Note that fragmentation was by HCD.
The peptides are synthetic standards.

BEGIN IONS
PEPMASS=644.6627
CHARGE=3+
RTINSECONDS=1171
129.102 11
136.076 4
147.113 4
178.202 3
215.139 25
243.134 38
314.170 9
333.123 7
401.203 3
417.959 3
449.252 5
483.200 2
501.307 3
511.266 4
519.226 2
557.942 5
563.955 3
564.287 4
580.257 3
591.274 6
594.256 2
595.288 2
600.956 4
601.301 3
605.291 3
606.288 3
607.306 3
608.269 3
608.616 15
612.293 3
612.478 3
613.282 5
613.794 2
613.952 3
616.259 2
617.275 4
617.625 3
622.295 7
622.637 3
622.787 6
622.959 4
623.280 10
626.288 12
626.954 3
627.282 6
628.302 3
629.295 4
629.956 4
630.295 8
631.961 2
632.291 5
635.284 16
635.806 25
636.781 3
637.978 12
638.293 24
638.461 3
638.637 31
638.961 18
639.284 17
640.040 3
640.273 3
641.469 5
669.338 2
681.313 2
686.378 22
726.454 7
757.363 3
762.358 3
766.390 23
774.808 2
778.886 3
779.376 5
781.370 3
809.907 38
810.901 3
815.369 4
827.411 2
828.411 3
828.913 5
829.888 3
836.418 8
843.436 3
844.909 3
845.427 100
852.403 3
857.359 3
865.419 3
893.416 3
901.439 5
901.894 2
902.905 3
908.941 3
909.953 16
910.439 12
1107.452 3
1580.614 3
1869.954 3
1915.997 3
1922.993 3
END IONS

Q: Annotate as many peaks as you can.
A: 147.113 y1 | 501.307 y4 | 726.454 y6 | 686.378 y13++ | 766.390 y14++ | 809.907 y15++ | 845.427 y16++ | 563.955 y16+++ | 909.953 y17++ | 243.134 b2 | 314.170 b3 | 401.203 b4 | 1107.452 b11 | 129.102 y1-H2O | 836.418 y16-H2O++ | 901.439 y17-NH3++ | 215.139 a2 | 564.287 y16+++ isotope

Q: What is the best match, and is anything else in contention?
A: LEASC(cam)GTATSEVPKPEKK (confidence 99%)